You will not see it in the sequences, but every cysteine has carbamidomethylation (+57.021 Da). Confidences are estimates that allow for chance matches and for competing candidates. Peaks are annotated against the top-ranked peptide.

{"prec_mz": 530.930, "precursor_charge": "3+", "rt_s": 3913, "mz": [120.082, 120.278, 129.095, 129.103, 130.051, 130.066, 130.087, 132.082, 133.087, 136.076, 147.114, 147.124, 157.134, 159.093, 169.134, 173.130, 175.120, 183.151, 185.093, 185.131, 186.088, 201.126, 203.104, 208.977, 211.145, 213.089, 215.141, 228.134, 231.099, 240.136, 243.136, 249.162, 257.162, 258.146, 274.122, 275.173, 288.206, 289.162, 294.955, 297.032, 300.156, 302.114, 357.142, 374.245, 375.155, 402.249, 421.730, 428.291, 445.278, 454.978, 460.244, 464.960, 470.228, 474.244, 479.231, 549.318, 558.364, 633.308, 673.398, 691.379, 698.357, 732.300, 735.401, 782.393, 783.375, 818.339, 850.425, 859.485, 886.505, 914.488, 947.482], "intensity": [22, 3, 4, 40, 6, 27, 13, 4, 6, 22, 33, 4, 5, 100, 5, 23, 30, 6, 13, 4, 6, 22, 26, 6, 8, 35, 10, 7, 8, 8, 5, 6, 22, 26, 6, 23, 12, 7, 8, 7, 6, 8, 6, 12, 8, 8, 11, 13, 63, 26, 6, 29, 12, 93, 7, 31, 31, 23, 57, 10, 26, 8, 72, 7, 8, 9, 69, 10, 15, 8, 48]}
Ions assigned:
147.114: y1
275.173: y2
374.245: y3
445.278: y4
558.364: y5
673.398: y6
859.485: y7
231.099: b2
375.155: b4
732.300: b7
129.103: y1-H2O
130.087: y1-NH3
257.162: y2-H2O
258.146: y2-NH3
421.730: y7-NH3++
479.231: y8-NH3++
213.089: b2-H2O
357.142: b4-H2O
470.228: b5-H2O
203.104: a2
300.156: int. DIA
159.093: imm W
Candidate: TEGSLEDWDIAVQK (confidence 99%)
Modifications: none | Molecular formula: C69H107N17O26 | Calculated mass: 1589.7573 Da | Cleavages seen: 9 of 13 | Protein match: Spliceosome associated factor 3, U4/U6 recycling protein (SART3, Q15020) | Protein positions: 555-568 | Protein's organism: Homo sapiens | Neutral mass: 1589.768 Da

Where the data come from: This one is from Homo sapiens. The peptides result from digestion with trypsin. Fragmented by HCD.